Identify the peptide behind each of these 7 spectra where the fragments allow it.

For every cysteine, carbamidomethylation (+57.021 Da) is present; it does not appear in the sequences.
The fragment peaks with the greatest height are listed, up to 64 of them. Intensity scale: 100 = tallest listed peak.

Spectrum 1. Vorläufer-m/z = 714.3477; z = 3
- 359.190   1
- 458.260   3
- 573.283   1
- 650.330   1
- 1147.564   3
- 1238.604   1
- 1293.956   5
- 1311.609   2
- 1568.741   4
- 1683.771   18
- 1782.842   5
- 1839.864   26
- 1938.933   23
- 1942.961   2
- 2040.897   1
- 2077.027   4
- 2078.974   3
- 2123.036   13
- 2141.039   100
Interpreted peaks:
650.330	y5+
1311.609	y9+
1568.741	y12+
1683.771	y13+
1782.842	y14+
1839.864	y15+
1938.933	y16+
359.190	b4+
458.260	b5+
573.283	b6+
Proposed peptide: TTVGVDGSLYK[hydroxyisobutyryl]M[Oxidation]HPQYSR
Conf.: 40%
Could also be: nothing close

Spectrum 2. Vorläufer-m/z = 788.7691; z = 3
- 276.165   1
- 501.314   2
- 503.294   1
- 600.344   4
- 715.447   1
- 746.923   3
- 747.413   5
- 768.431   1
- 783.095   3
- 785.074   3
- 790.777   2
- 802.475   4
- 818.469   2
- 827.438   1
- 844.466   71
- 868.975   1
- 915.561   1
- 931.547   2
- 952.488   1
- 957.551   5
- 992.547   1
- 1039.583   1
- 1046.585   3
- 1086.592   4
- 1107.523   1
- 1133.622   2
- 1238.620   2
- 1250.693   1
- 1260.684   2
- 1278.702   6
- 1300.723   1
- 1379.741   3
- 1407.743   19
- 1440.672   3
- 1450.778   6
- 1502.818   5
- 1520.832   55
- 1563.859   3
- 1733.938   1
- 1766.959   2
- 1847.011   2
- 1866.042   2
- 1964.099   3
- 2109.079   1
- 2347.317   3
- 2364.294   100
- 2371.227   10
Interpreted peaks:
276.165	y2+
503.294	y4+
600.344	y5+
747.413	y6+
844.466	y7+
957.551	y8+
1086.592	y9+
1300.723	y10+
1278.702	b11+
1407.743	b12+
1520.832	b13+
827.438	y7-NH3+
1260.684	b11-H2O+
1502.818	b13-H2O+
1379.741	a12+
783.095	p-NH3+++
2364.294	p+
Proposed peptide: TGKPNPDQLLK[hydroxyisobutyryl]ELPFPLNTR
Conf.: 40%
Could also be: nothing close

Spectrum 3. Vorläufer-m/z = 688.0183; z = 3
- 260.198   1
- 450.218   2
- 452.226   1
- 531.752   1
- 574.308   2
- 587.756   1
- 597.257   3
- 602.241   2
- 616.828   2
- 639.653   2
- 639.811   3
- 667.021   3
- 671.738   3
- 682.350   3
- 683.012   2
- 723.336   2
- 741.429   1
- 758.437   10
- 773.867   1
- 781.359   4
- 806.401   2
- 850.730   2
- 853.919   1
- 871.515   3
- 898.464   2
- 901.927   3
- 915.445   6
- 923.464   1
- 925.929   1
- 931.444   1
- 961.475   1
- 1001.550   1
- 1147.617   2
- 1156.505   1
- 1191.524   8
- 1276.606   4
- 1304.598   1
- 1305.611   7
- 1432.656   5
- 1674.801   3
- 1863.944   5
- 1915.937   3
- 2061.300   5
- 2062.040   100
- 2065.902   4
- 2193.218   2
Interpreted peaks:
260.198	y2+
758.437	y6+
871.515	y7+
1147.617	y9+
574.308	y9++
915.445	b7+
531.752	b8++
1191.524	b9+
1304.598	b10+
1432.656	b11+
781.359	b12++
1674.801	b13+
901.927	b14++
1915.937	b15+
923.464	y14-NH3++
587.756	b9-NH3++
1276.606	a10+
682.350	p-NH3+++
2062.040	p+
Proposed peptide: AQKDEEK[hydroxyisobutyryl]M[Oxidation]EIQEIQLK
Conf.: 55%
Could also be: AQK[hydroxyisobutyryl]DEEKM[Oxidation]EIQEIQLK (confidence 20%)
Same sequence; the site is what is uncertain.

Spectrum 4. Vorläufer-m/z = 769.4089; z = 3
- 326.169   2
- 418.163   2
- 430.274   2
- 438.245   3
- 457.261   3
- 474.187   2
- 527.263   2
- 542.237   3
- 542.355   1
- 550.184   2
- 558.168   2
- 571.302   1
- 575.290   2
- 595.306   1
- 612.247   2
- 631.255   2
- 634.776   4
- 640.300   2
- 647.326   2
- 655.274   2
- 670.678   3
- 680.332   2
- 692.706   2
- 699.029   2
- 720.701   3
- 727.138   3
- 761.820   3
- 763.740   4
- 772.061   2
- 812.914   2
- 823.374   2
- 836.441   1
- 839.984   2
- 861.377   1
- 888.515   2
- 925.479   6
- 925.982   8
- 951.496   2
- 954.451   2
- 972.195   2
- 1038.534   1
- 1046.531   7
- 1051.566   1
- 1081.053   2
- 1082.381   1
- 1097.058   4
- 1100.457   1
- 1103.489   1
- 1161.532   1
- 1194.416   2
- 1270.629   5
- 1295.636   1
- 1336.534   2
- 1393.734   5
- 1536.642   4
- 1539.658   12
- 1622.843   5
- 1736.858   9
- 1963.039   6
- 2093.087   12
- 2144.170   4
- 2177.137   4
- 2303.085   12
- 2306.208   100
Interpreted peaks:
438.245	y4+
1393.734	y11+
1622.843	y13+
1736.858	y14+
925.479	y15++
1963.039	y16+
1046.531	y17++
1097.058	y18++
457.261	b4+
647.326	b11++
326.169	b3-H2O+
925.982	b15-H2O++
763.740	p-NH3+++
2306.208	p+
Proposed peptide: LTEIINTQHENVK[Lactyl]YLPGHK
Conf.: 80%
Could also be: nothing close

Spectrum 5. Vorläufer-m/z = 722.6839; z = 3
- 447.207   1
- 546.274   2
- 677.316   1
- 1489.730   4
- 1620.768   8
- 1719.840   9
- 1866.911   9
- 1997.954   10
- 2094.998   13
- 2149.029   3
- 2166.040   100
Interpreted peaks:
1489.730	y12+
1620.768	y13+
1719.840	y14+
1866.911	y15+
1997.954	y16+
2094.998	y17+
447.207	b4+
546.274	b5+
677.316	b6+
2166.040	p+
Proposed peptide: APMFVMGVNHEK[hydroxyisobutyryl]YDNSLK
Conf.: 40%
Could also be: nothing close

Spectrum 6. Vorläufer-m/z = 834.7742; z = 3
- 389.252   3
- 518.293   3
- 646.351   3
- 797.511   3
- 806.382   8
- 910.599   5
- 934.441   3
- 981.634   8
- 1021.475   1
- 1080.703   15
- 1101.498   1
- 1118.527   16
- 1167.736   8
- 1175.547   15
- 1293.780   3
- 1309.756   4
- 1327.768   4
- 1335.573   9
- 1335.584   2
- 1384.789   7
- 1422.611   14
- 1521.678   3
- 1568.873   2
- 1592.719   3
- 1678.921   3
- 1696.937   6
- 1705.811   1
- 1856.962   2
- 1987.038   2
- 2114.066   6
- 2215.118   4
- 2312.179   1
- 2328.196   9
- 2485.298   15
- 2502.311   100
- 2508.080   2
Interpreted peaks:
389.252	y3+
518.293	y4+
646.351	y5+
806.382	y6+
934.441	y7+
1021.475	y8+
1118.527	y9+
1175.547	y10+
1335.573	y11+
1422.611	y12+
1521.678	y13+
1592.719	y14+
1705.811	y15+
797.511	b6+
910.599	b7+
981.634	b8+
1080.703	b9+
1167.736	b10+
1327.768	b11+
1384.789	b12+
1568.873	b14+
1696.937	b15+
1856.962	b16+
2114.066	b18+
2215.118	b19+
2328.196	b20+
1101.498	y9-NH3+
1309.756	b11-H2O+
1678.921	b15-H2O+
2502.311	p+
Proposed peptide: KLVK[hydroxyisobutyryl]EIIAVSCGPSQCQETIR
Conf.: 90%
Could also be: nothing close
Modified residues: hydroxyisobutyrylation on K4 | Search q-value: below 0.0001 | Order not fixed by the main ion series: K1-I6

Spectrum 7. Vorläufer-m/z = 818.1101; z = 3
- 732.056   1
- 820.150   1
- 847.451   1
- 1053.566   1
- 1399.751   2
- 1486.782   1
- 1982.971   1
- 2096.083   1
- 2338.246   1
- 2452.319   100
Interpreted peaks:
1053.566	y9+
847.451	y15++
1399.751	b11+
1486.782	b12+
1982.971	b16+
2096.083	b17+
2452.319	p+
Proposed peptide: LFFK[hydroxyisobutyryl]HVAGHYISPFHDIPLK
Conf.: 35%
Could also be: nothing close

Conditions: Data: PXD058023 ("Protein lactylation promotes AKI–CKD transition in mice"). The biological source of the sample is Mus musculus. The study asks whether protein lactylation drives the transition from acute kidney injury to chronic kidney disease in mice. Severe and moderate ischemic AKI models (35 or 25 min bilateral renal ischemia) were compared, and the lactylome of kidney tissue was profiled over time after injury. Proteolysis was carried out with trypsin. Tandem mass spectra were obtained on timsTOF Pro. Processing: isotope clusters collapsed and converted to charge 1; other peaks left as measured.